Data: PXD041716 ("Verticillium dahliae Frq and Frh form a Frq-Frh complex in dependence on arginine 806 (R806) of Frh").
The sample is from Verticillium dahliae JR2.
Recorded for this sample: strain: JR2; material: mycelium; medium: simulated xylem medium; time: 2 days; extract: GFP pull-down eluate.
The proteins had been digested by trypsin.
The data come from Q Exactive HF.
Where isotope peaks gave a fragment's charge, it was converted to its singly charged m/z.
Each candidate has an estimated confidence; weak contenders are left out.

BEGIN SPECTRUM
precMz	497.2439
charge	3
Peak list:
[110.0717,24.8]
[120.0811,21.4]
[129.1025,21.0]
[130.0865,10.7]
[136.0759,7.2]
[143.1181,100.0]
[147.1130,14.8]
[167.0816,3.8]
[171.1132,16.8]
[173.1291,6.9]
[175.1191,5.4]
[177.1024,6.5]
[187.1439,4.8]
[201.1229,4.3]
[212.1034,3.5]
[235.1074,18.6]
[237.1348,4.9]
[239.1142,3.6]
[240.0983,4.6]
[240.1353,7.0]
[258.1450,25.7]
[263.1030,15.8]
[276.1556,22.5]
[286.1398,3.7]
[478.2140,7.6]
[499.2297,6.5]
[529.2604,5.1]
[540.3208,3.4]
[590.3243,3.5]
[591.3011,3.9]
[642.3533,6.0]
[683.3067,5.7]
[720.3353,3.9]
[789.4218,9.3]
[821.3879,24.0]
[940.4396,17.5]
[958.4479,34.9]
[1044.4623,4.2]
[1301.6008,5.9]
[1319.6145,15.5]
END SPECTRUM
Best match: GLDFVHTELSDEK (99%)
Chemical formula: C65H100N16O24
Explained intensity: 85%
Cleavages seen: 10 of 12
Residues the ladder does not order: G1-L2, S10-D11
Identified fragments:
imm. H 110.0717
imm. F 120.0811
y(1)-H2O 129.1025
y(1)-NH3 130.0865
a(2) 143.1181
y(1) 147.1130
b(2) 171.1132
internal LS-CO 173.1291
internal LS 201.1229
internal DF-CO 235.1074
internal VH 237.1348
internal HT 239.1142
a(3) 258.1450
internal DF 263.1030
y(2) 276.1556
b(3) 286.1398
y(4) 478.2140
internal DFVH 499.2297
y(9)++ 529.2604
y(5) 591.3011
y(6) 720.3353
y(7) 821.3879
y(8)-H2O 940.4396
y(8) 958.4479
y(11)-H2O 1301.6008
y(11) 1319.6145